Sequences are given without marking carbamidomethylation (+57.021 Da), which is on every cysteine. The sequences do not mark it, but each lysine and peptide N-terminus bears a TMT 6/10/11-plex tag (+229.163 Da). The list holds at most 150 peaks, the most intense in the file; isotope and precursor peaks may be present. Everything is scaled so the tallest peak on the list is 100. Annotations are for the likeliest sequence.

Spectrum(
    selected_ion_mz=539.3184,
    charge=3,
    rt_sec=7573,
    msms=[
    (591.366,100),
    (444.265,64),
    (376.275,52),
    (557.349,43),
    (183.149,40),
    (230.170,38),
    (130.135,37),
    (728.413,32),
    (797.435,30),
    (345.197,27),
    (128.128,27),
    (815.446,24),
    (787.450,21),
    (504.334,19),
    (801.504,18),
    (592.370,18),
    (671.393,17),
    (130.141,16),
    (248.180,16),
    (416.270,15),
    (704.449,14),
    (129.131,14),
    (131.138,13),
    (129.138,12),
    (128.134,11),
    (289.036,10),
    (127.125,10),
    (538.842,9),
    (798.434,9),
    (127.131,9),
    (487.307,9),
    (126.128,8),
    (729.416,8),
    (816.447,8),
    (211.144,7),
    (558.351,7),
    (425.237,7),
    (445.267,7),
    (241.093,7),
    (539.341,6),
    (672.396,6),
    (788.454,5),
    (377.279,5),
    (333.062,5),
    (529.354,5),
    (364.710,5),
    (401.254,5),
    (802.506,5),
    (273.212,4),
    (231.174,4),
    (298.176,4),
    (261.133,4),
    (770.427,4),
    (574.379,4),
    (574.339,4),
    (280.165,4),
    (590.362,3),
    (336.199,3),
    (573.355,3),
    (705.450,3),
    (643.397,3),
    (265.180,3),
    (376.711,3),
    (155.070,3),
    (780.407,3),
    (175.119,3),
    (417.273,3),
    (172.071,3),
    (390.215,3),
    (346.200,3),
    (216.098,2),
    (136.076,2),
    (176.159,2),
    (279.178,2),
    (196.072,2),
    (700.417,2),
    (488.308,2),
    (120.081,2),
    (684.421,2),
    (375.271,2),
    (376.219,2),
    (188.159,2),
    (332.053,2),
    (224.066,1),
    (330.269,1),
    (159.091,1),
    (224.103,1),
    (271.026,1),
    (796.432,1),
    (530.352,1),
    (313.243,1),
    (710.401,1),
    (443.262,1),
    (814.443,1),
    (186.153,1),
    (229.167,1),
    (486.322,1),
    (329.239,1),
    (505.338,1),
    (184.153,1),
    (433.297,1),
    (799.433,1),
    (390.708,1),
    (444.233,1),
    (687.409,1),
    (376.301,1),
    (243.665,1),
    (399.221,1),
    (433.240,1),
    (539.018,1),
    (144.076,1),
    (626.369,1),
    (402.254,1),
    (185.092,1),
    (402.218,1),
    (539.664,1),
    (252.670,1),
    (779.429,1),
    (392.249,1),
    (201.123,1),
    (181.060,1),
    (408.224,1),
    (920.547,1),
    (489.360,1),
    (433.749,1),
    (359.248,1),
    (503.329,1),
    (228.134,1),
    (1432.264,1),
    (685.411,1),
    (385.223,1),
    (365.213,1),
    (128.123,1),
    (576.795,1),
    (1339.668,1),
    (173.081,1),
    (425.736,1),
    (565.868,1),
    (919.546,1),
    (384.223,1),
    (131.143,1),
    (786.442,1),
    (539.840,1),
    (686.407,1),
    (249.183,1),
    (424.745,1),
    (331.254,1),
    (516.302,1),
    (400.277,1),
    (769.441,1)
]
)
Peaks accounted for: 376.275 [y1] | 504.334 [y2] | 252.670 [y2++] | 591.366 [y3] | 704.449 [y4] | 801.504 [y5] | 401.254 [y5++] | 345.197 [b1] | 444.265 [b2] | 557.349 [b3] | 671.393 [b4] | 728.413 [b5] | 815.446 [b6] | 359.248 [y1-NH3] | 486.322 [y2-H2O] | 487.307 [y2-NH3] | 573.355 [y3-H2O] | 574.339 [y3-NH3] | 392.249 [y5-H2O++] | 710.401 [b5-H2O] | 797.435 [b6-H2O] | 416.270 [a2] | 529.354 [a3] | 643.397 [a4] | 700.417 [a5] | 787.450 [a6] | 144.076 [internal NG-CO] | 172.071 [internal NG] | 183.149 [internal PI-CO] | 185.092 [internal SP] | 201.123 [internal IS] | 211.144 [internal PI] | 216.098 [internal SQ] | 228.134 [internal IN] | 280.165 [internal SPI-H2O] | 298.176 [internal SPI] | 384.223 [internal VING] | 230.170 [cleaved tag] | 126.128 [tag reporter] | 127.125 [tag reporter] | 127.131 [tag reporter] | 128.123 [tag reporter] | 128.128 [tag reporter] | 128.134 [tag reporter] | 129.131 [tag reporter] | 129.138 [tag reporter] | 130.135 [tag reporter] | 130.141 [tag reporter] | 131.138 [tag reporter] | 131.143 [tag reporter] | 184.153 [internal PI-CO isotope] | 231.174 [cleaved tag isotope] | 346.200 [b1 isotope] | 377.279 [y1 isotope] | 417.273 [a2 isotope] | 445.267 [b2 isotope] | 488.308 [y2-NH3 isotope] | 505.338 [y2 isotope] | 530.352 [a3 isotope] | 558.351 [b3 isotope] | 592.370 [y3 isotope] | 672.396 [b4 isotope] | 705.450 [y4 isotope] | 729.416 [b5 isotope] | 788.454 [a6 isotope] | 798.434 [b6-H2O isotope] | 799.433 [b6-H2O 2nd isotope] | 802.506 [y5 isotope] | 816.447 [b6 isotope]
Likeliest peptide: DVINGSPISQK (firm)
Modified residues: only the fixed ones
Elemental formula: C65[13C]8H124N16[15N]2O22
Precursor error: -0.8 ppm
Intensity explained: 83%
Bonds covered: 10 of 10
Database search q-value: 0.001
From protein: Complement factor H (CFH, P08603)
Precursor neutral mass: 1614.933 Da
Cleavage: one end was not made by the enzyme
Residues whose order the peaks leave open: none

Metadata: The sample under study is from Homo sapiens. Sample details: material: lung tissue; clinical group: never-smoker lung adenocarcinoma without EGFR or ALK alteration; extract: tryptic peptides, high-pH reversed-phase fraction, global proteome; fraction: 24. The digest was prepared with trypsin. Fragmentation: HCD; instrument: Q Exactive.